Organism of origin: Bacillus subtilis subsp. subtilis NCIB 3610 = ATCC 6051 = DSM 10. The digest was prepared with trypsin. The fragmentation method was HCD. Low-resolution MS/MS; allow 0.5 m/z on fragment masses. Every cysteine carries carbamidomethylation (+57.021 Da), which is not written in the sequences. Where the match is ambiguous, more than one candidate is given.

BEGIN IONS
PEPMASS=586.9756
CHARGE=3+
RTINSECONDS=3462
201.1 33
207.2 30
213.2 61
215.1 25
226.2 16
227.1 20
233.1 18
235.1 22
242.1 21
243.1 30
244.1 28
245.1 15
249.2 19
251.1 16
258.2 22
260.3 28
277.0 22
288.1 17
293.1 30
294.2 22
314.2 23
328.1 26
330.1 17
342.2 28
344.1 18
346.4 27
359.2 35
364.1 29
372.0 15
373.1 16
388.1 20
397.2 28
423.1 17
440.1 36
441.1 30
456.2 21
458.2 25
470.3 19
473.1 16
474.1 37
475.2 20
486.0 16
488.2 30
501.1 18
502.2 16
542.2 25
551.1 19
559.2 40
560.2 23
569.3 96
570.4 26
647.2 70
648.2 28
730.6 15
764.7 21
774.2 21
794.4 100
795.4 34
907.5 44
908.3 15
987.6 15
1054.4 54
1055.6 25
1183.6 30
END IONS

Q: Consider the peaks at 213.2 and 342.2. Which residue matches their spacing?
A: With a residue mass of 129.0, glutamate (E) matches the gap of 129.0.

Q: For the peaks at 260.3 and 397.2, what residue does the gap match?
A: The distance between the peaks is 136.9, which fits the residue mass of histidine (H), 137.1.

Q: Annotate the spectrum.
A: 260.3: y2 +LK, 397.2: y3 +H, 647.2: y5 +SY, 794.4: y6 +F, 907.5: y7 +L, 1054.4: y8 +F, 1183.6: y9 +E, 213.2: b2 +VL, 342.2: b3 +E, 243.1: y2-NH3, 474.1: b8-H2O 2+, 314.2: a3, 648.2: y5 isotope, 795.4: y6 isotope, 908.3: y7 isotope, 1055.6: y8 isotope

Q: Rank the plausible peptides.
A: VLEAYEFLFSYHLK
Certainty: 0.99

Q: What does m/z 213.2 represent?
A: The peak at m/z 213.2 is b2: the first 2 residues (VL), charge 1+.

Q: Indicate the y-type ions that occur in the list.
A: y2, y3, y5, y6, y7, y8 and y9.

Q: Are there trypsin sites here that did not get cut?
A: Missed sites: 0.